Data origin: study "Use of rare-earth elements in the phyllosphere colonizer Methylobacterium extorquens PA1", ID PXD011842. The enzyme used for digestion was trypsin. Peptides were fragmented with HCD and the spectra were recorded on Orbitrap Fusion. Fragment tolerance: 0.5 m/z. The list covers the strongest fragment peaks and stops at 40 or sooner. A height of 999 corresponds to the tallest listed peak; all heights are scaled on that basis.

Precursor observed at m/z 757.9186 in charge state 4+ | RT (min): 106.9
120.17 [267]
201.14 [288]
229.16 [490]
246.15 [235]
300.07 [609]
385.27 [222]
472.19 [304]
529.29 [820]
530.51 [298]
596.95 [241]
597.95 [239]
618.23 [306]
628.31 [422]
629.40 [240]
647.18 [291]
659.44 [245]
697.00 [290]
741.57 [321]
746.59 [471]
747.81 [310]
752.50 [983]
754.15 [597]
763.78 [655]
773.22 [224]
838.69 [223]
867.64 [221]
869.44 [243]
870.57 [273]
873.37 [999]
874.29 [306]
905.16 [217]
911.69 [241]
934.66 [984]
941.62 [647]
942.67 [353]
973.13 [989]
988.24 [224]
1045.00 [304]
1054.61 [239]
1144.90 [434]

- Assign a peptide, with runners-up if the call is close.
  * IDAIEAVTKHDVIAFLTHLAEIVGPEAR	99%

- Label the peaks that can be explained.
  y26+++ = 934.66 | y5+ = 529.29 | b21+++ = 763.78 | y9+ or b9+ = 941.62 | b3+ = 300.07 | b2+ = 229.16 | b21++ = 1144.90 | y6+ = 628.31 | y7+ = 741.57 | y4+ = 472.19 | y19++ or b19++ = 1045.00 | b12++ or y12++ = 647.18 | y19+++ or b19+++ = 697.00 | a2+ = 201.14 | y8+ = 870.57 | imm(F) = 120.17 | b18+++ = 659.44 | y16++ or b16++ = 869.44 | y10+ = 1054.61 | y2+ = 246.15 | y21+++ = 773.22 | b18++ = 988.24 | a4+ = 385.27

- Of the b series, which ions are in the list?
  b2, b3, b18 and b21.

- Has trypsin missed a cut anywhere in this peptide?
  1, namely after K9.

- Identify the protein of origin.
  Adenylosuccinate lyase (KEC54_04990, A0AAX3WLQ6), residues 62 to 89; it is shared, with other genes numbering 2.

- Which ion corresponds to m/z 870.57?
  The signal at m/z 870.57 is annotated y8+: the last 8 residues (EIVGPEAR), charge 1+.